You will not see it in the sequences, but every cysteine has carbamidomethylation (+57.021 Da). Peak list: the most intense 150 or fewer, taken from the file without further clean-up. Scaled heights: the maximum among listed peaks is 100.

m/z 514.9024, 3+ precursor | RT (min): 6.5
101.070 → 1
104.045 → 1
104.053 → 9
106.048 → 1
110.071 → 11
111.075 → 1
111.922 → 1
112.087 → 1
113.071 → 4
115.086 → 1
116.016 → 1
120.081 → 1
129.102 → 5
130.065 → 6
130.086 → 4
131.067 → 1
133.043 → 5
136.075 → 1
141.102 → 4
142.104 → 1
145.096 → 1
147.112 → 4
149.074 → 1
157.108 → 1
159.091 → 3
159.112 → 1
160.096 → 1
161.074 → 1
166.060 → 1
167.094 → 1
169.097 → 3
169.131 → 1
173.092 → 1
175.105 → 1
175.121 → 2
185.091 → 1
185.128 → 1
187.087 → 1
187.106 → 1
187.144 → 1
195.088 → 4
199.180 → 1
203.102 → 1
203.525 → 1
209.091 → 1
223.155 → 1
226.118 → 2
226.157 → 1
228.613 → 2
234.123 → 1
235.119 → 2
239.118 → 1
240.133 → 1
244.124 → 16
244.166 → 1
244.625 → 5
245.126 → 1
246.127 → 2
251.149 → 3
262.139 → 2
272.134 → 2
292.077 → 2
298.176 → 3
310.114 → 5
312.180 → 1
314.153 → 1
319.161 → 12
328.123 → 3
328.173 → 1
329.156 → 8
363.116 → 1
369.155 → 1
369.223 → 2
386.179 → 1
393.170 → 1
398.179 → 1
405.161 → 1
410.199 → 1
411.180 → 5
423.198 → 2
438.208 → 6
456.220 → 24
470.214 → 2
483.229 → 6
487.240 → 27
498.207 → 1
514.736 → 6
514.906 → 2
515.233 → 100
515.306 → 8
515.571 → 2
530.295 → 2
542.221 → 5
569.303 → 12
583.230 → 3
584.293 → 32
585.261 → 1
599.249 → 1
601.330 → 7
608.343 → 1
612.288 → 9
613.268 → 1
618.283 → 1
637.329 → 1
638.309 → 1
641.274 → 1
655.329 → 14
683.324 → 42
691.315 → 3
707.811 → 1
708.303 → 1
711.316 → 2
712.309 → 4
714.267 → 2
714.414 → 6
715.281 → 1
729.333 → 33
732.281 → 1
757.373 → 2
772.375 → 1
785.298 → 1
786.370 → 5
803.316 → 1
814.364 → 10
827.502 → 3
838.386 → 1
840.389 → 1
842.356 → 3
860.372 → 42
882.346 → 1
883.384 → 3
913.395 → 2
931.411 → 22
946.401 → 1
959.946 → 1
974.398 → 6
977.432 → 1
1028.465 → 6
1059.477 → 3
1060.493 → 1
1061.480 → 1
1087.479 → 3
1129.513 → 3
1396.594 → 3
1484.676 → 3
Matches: {"RDGWPAMCIHGDK": 0.99}
Share of listed intensity explained: 58%
Bonds covered: 11 of 12
Neutral mass: 1541.685 Da
Ion assignments: y1 at 147.11, y2 at 262.14, y3 at 319.16, y4 at 456.22, y4^2 at 228.61, y5 at 569.30, y6 at 729.33, y7 at 860.37, y8 at 931.41, y9 at 1028.47, b2 at 272.13, b3 at 329.16, b5 at 612.29, b6 at 683.32, b7 at 814.36, b8 at 974.40, b9 at 1087.48, b12 at 1396.59, y1-H2O at 129.10, y1-NH3 at 130.09, y4-H2O at 438.21, y6-H2O at 711.32, y6-NH3 at 712.31, y7-H2O at 842.36, y8-H2O at 913.40, b4-NH3 at 498.21, a5 at 584.29, a6 at 655.33, a7 at 786.37, a8 at 946.40, a9 at 1059.48, internal PA-CO at 141.10, internal HG-CO at 167.09, internal PA at 169.10, internal HG at 195.09, internal IH-CO at 223.16, internal IH at 251.15, internal MC at 292.08, internal HGD at 310.11, internal AMC at 363.12, internal MCI at 405.16, internal CIH at 411.18, internal IHGD at 423.20, internal MCIH at 542.22, imm. M at 104.05, imm. H at 110.07, imm. R-NH3 at 112.09, imm. C(cam) at 133.04, imm. W at 159.09, imm. H iso1 at 111.08, internal PA-CO iso1 at 142.10, imm. W iso1 at 160.10

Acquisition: Protease: trypsin. For these measurements the instrument was Orbitrap Fusion Lumos.